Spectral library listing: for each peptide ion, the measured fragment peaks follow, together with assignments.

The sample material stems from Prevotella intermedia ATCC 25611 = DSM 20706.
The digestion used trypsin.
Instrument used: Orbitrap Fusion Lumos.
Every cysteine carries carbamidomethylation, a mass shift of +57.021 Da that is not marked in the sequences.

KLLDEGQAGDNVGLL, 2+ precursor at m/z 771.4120
'129.102','0.57'
'132.102','0.22' y1
'143.118','0.64' int GL-CO
'171.113','0.64' int GL
'175.086','0.36'
'175.119','0.20'
'178.244','0.15'
'186.087','0.08' int GQ
'186.124','0.13' int NV-CO
'187.144','0.16'
'197.165','0.11'
'199.181','0.10'
'214.119','0.13' int NV
'217.082','0.08' int DE-CO
'229.119','0.09' int LD
'230.077','0.11' int DN
'242.186','0.09' b2
'244.093','0.15' int AGD
'245.077','0.10' int DE
'245.186','0.38' y2
'270.181','0.12' int VGL
'287.099','0.16' int GDN
'288.171','0.26'
'302.208','0.11' y3
'355.271','0.19' b3
'358.137','0.11' int AGDN
'386.167','0.10' int EGQA
'417.212','0.09'
'427.229','0.09'
'431.263','0.08'
'457.206','0.12'
'470.297','0.25' b4
'501.197','0.08'
'543.243','0.08'
'571.279','0.24' b11++
'589.295','0.11'
'598.302','0.10'
'599.340','0.24' b5
'620.814','0.37' b12++
'640.317','0.09' b13-H2O++
'640.812','0.24' b13-NH3++
'649.324','0.15' b13++
'656.293','0.16'
'656.363','0.14' b6
'673.390','0.09'
'743.371','0.08'
'784.421','0.35' b7
'855.458','0.41' b8
'899.401','0.16'
'900.372','0.09'
'912.480','0.16' b9
'1014.429','0.57'
'1027.506','0.51' b10
'1123.539','0.12' b11-H2O
'1124.527','0.18' b11-NH3
'1127.513','0.33'
'1141.550','1.00' b11
'1212.623','0.12' a12
'1240.619','0.35' b12
'1279.634','0.09' b13-H2O
'1280.613','0.17' b13-NH3
'1297.640','0.91' b13
'1329.592','0.14'
'1410.727','0.10' b14
Reliability: very strong

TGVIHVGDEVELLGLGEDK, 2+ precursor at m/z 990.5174
'110.071','0.58' H immonium
'120.080','0.21'
'129.102','0.51' y1-H2O
'130.086','0.15' y1-NH3
'136.075','0.28'
'147.113','0.34' y1
'159.076','0.14' b2
'159.092','0.15'
'171.113','0.09' int LG
'175.119','0.20'
'178.242','0.17'
'209.139','0.29' int HV-CO
'213.123','0.09'
'226.118','0.15'
'237.135','0.31' int HV
'244.129','0.11' y2-H2O
'251.150','0.19' int IH
'258.145','0.67' b3
'262.140','0.49' y2
'302.098','0.14' int GDE
'350.182','0.13'
'350.219','0.12' int VIH
'373.172','0.17' y3-H2O
'391.181','0.10' y3
'409.184','0.12' int HVGD
'415.184','0.13' int LGED
'448.204','0.58' y4
'463.267','0.14'
'480.293','0.39' a5
'490.278','0.13' b5-H2O
'508.288','0.94' b5
'538.224','0.09'
'560.316','0.11'
'561.288','0.29' y5
'579.362','0.22' a6
'607.357','0.58' b6
'618.310','1.00' y6
'643.293','0.09'
'731.394','0.34' y7
'756.376','0.10'
'766.335','0.09'
'779.406','0.18' b8
'805.408','0.53' y15++
'813.405','0.10'
'844.478','0.19' y8
'859.479','0.20'
'862.442','0.10'
'879.420','0.15'
'908.449','0.23' b9
'930.496','0.10'
'973.523','0.18' y9
'992.505','0.19'
'1007.515','0.18' b10
'1049.534','0.09'
'1136.561','0.35' b11
'1201.634','0.15' y11
'1249.647','0.24' b12
'1317.661','0.09'
'1362.734','0.09' b13
'1363.725','0.11'
'1373.681','0.86' y13
'1419.735','0.12'
'1472.747','0.34' y14
'1609.801','0.17' y15
Reliability: very strong

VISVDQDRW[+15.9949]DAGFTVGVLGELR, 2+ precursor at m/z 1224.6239
'129.102','0.12'
'147.113','0.12'
'171.113','0.10' int LG
'175.119','0.39' y1
'178.241','0.12'
'185.165','0.17' a2
'213.160','0.13' b2
'228.135','0.13'
'256.166','0.30' int VGV
'260.197','0.16'
'271.177','0.10' y2-NH3
'288.203','0.48' y2
'291.134','0.16'
'297.156','0.16'
'315.166','0.15'
'319.129','0.35'
'414.203','0.12'
'432.213','0.23'
'432.246','0.23'
'503.251','0.10'
'507.257','0.09'
'532.205','0.23'
'547.273','0.08'
'560.273','0.20'
'570.325','0.08' y5-NH3
'587.353','0.12' y5
'659.342','0.09'
'717.296','0.11'
'743.442','0.15' y7
'791.395','0.45'
'805.374','0.17'
'807.390','0.09'
'842.512','0.09' y8
'846.449','0.85' y15++
'913.475','0.21' b8
'935.449','0.30'
'943.559','0.13' y9
'949.429','0.14'
'958.988','0.09' y17-H2O++
'959.482','0.18' y17-NH3++
'967.991','0.95' y17++
'1050.476','0.20'
'1054.565','0.50'
'1064.454','0.11'
'1118.563','0.34' y20++
'1147.647','0.18' y11
'1149.543','0.15'
'1163.523','0.09'
'1182.656','0.12'
'1192.616','0.11'
'1202.616','0.16'
'1215.625','0.32' p-H2O++
'1216.126','0.60' p-NH3++
'1218.686','1.00' y12
'1230.577','0.82' b10
'1295.744','0.16'
'1333.713','0.10' y13
'1410.769','0.10'
'1517.775','0.11' y14-H2O
'1518.775','0.14' y14-H2O 13C
'1535.784','0.13' y14
'1596.845','0.10'
'1635.793','0.17'
'1836.864','0.10'
Reliability: strong